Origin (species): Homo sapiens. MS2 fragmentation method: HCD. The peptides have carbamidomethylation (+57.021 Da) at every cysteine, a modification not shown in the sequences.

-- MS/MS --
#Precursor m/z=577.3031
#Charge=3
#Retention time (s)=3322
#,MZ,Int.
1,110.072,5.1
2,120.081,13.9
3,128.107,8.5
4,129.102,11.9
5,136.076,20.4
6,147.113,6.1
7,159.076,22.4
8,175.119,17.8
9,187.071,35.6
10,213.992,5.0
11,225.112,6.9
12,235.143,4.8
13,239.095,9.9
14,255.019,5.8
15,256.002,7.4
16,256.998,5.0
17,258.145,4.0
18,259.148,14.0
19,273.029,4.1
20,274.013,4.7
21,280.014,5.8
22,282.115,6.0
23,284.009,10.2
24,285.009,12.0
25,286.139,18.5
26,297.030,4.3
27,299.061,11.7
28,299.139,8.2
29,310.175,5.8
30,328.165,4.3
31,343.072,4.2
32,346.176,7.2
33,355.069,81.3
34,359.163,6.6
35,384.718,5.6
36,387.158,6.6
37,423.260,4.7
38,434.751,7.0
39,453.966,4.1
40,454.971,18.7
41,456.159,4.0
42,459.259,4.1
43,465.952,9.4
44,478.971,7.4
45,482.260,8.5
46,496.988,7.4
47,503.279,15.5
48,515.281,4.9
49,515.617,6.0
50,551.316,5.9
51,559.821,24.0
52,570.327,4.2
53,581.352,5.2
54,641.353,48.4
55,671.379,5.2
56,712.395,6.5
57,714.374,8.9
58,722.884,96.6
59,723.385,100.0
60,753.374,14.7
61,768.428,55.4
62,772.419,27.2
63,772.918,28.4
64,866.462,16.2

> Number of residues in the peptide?
The peptide is 14 residues long.

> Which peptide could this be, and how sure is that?
DAVYYLHRMGIVHR
Confidence: 0.99

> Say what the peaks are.
y11(2+) iso1 723.385, y11(2+) 722.884, y10(2+) 641.353, b2 187.071, y12(2+) iso1 772.918, y12(2+) 772.419, y9(2+) 559.821, a2 159.076, imm. Y 136.076, b3 286.139, y1 175.119, y8(2+) 503.279, y11-NH3(2+) 714.374, y11(3+) 482.260, y7(2+) 434.751, y6 712.395, y12(3+) iso1 515.617, y5 581.352, imm. H 110.072, y12(3+) 515.281, a3 258.145